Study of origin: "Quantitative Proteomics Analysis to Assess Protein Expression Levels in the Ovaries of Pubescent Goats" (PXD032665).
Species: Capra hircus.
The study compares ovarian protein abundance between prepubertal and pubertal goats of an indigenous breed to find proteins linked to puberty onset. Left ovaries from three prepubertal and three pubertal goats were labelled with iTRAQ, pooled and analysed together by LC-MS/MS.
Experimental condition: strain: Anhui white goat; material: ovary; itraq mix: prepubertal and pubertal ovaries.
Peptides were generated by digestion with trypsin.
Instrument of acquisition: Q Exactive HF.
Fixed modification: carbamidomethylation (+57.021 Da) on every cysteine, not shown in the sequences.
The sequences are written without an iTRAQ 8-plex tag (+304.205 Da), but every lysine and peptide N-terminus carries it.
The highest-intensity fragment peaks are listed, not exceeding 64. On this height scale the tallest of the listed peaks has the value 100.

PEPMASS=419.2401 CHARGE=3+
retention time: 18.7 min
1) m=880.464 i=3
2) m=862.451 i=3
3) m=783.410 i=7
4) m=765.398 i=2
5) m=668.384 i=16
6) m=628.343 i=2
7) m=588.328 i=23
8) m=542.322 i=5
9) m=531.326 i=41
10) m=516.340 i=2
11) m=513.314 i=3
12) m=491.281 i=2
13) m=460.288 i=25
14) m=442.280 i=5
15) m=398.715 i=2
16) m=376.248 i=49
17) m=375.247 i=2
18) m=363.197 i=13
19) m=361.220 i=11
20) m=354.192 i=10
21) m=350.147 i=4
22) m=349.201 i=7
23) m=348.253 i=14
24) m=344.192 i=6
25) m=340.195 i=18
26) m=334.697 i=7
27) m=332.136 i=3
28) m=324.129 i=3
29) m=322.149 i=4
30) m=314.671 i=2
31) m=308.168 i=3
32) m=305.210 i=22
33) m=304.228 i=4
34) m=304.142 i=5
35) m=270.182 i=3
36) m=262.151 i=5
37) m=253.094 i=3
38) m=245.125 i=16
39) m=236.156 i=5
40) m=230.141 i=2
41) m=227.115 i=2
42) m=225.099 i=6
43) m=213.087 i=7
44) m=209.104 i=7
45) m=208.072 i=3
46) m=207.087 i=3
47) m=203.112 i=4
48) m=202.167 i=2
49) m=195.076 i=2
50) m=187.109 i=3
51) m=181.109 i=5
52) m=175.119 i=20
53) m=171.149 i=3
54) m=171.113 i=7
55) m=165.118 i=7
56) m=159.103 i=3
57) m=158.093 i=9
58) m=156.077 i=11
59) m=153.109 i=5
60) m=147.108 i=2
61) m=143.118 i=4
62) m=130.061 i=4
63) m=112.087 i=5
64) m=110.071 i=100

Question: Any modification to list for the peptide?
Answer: Yes, the following: deamidation on N3.

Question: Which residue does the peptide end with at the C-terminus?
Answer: Arginine, i.e. R.

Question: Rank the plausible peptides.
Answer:
* APN(+0.98)HAVVSR (prob. 0.99)

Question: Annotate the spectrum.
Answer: 110.071 imm. H, 112.087 imm. R-NH3, 143.118 internal-AV-CO, 158.093 y1-NH3, 171.113 internal-AV, 175.119 y1, 181.109 internal-HA-CO, 187.109 internal-VS, 209.104 internal-HA, 213.087 internal-PN(+0.98), 225.099 internal-N(+0.98)H-CO, 245.125 y2-NH3, 253.094 internal-N(+0.98)H, 262.151 y2, 270.182 internal-AVV, 305.210 intact tag, 324.129 internal-N(+0.98)HA, 334.697 y6++, 344.192 y3-NH3, 348.253 a1, 350.147 internal-PN(+0.98)H, 354.192 b4-H2O++, 361.220 y3, 363.197 b4++, 376.248 b1, 398.715 b5++, 442.280 y4-H2O, 460.288 y4, 513.314 y5-H2O, 531.326 y5, 588.328 b3, 668.384 y6, 765.398 y7-H2O, 783.410 y7, 862.451 y8-H2O, 880.464 y8